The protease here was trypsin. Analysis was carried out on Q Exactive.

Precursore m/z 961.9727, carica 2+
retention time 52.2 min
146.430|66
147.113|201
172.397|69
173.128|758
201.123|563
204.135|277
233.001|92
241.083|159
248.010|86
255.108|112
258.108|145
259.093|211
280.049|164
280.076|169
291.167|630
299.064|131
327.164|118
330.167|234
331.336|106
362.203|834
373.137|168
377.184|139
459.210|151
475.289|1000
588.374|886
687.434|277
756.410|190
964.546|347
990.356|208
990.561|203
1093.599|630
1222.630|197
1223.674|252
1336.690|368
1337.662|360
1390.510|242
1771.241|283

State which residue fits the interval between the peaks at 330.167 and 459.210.
Gap 129.043: glutamate (E), residue mass 129.043.

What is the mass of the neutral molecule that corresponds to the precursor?
By the relation M = (m/z − 1.00728) × 2, M is 1921.931 Da.

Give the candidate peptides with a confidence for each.
SLEEQNEENYVILASGK, probability 99%

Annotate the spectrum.
147.113  y(1)
204.135  y(2)
291.167  y(3)
362.203  y(4)
475.289  y(5)
588.374  y(6)
687.434  y(7)
964.546  y(9)
1093.599  y(10)
1222.630  y(11)
1336.690  y(12)
201.123  b(2)
330.167  b(3)
459.210  b(4)
173.128  a(2)
241.083  int(EE-H2O)
258.108  int(EQ)
259.093  int(EE)
373.137  int(NEE)
377.184  int(NYV)

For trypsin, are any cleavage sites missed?
No missed sites.

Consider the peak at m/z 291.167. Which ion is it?
The ion at m/z 291.167 is y(3), corresponding to the last 3 residues (SGK), charge 1+.